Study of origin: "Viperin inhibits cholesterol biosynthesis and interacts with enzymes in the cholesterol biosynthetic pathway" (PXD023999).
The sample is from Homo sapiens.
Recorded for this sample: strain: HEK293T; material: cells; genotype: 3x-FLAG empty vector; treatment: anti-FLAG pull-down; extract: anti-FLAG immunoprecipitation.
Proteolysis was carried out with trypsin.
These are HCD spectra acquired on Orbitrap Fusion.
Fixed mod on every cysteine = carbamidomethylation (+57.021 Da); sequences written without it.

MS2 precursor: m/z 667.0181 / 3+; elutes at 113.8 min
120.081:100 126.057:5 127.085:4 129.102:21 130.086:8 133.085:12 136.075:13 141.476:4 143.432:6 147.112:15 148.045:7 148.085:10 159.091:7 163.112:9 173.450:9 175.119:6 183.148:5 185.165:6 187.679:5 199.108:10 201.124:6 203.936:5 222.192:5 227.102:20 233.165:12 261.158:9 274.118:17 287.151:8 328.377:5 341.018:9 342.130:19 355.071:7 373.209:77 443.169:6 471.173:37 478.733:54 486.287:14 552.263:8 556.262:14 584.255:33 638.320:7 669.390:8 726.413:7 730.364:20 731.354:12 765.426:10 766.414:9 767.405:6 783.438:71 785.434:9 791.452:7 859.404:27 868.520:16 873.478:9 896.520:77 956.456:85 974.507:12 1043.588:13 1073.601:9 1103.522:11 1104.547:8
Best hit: KLQDLAGGIFPEDEIPEK - 99%
Theoretical neutral mass: 1998.0310 Da | Taxon: Homo sapiens | Measured neutral mass: 1998.032 Da
Explained peaks:
y1+: 147.112
y3+: 373.209
y4+: 486.287
y6+: 730.364
y7+: 859.404
y8+: 956.456
y8++: 478.733
y9+: 1103.522
y9++: 552.263
b6+: 669.390
b7+: 726.413
b8+: 783.438
b9+: 896.520
b10+: 1043.588
y1-H2O+: 129.102
y1-NH3+: 130.086
b8-H2O+: 765.426
b8-NH3+: 766.414
a9+: 868.520
int PE-CO: 199.108
int PE: 227.102
int IF-CO: 233.165
int IF: 261.158
int PED: 342.130
int PEDE: 471.173
int PEDEI: 584.255
imm. F: 120.081